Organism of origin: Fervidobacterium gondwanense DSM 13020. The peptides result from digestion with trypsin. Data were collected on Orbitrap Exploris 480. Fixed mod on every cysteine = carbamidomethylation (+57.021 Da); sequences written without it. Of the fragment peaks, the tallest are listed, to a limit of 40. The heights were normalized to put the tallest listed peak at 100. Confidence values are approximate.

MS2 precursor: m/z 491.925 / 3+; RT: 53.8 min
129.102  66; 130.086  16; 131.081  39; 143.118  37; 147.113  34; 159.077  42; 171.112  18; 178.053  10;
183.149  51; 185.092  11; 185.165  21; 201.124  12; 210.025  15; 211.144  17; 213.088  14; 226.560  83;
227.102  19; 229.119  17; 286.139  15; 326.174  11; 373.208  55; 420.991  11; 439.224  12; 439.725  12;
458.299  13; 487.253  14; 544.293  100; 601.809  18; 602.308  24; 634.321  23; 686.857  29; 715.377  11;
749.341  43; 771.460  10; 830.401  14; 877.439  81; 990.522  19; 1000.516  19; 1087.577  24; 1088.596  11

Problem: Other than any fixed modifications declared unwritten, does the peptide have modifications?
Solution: None to report.

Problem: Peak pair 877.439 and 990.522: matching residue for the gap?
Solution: That is a gap of 113.083, so it matches leucine or isoleucine (L/I) (residue mass 113.084).

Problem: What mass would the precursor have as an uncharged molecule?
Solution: The value is 1472.753 Da, the product of (m/z − 1.00728) and 3.

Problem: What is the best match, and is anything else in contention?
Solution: TGIDPIKDFNPEK - firm, 99%

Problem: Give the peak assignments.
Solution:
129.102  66 y1-H2O; 130.086  16 y1-NH3; 131.081  39 a2; 143.118  37 int GI-CO; 147.113  34 y1; 159.077  42 b2; 171.112  18 int GI; 178.053  10 ?;
183.149  51 int PI-CO; 185.092  11 int DP-CO; 185.165  21 ?; 201.124  12 int ID-CO; 210.025  15 ?; 211.144  17 int PI; 213.088  14 int DP; 226.560  83 ?;
227.102  19 int PE; 229.119  17 int ID; 286.139  15 int GID; 326.174  11 int IDP; 373.208  55 y3; 420.991  11 ?; 439.224  12 y7++; 439.725  12 y7++ 13C;
458.299  13 ?; 487.253  14 y4; 544.293  100 y9++; 601.809  18 y10++; 602.308  24 y10++ 13C; 634.321  23 y5; 686.857  29 y12++; 715.377  11 int PIKDFN;
749.341  43 y6; 771.460  10 ?; 830.401  14 ?; 877.439  81 y7; 990.522  19 y8; 1000.516  19 ?; 1087.577  24 y9; 1088.596  11 ?

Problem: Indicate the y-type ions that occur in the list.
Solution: y1, y3, y4, y5, y6, y7, y8, y9, y10 and y12.

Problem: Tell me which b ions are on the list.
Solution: b2.